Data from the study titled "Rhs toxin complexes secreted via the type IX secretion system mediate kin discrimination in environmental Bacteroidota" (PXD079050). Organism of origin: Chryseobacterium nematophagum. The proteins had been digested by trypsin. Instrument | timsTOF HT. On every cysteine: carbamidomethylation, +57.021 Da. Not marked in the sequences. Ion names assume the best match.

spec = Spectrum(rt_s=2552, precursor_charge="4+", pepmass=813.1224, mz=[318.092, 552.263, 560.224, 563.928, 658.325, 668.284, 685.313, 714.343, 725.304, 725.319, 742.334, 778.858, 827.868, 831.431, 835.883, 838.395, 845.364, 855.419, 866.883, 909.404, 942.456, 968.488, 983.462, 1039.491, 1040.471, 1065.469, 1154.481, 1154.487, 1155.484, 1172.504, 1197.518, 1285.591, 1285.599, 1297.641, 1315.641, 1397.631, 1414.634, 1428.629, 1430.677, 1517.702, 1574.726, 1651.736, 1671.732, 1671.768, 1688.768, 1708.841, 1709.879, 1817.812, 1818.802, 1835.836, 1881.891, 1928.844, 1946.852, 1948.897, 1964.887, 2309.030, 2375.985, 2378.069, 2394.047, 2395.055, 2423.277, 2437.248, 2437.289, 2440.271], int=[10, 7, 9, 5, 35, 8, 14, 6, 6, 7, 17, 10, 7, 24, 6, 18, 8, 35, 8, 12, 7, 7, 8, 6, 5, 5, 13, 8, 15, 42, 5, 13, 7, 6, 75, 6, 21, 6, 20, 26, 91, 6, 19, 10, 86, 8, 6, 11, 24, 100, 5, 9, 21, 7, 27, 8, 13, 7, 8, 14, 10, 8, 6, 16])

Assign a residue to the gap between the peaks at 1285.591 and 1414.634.
The observed gap, 129.043, agrees with the residue mass of glutamate (E), 129.043.

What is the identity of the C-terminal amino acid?
Lysine (K).

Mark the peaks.
mz,ion
831.431,y7
968.488,y8 +H
1315.641,y11 +PSY
658.325,y11++
1430.677,y12 +D
1517.702,y13 +S
1574.726,y14 +G
1688.768,y15 +N
1835.836,y16 +F
1964.887,y17 +E
1039.491,y18++ +L
2395.055,y21 +SDD
1397.631,y25++
685.313,b6
742.334,b7 +G
855.419,b8 +I
942.456,b9 +S
1172.504,b11 +DD
1285.591,b12 +L
1414.634,b13 +E
1297.641,y11-H2O
778.858,y14-H2O++
1671.732,y15-NH3
835.883,y15-H2O++
1817.812,y16-H2O
1818.802,y16-NH3
909.404,y16-H2O++
1946.852,y17-H2O
668.284,b6-NH3
725.304,b7-NH3
838.395,b8-NH3
1040.471,b10-NH3
1154.487,b11-H2O
1155.484,b11-NH3
714.343,a7
318.092,SDD internal

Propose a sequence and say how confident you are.
- IDLNNDGISDDLEFNGSDPSYHPSISYHK (confidence 99%)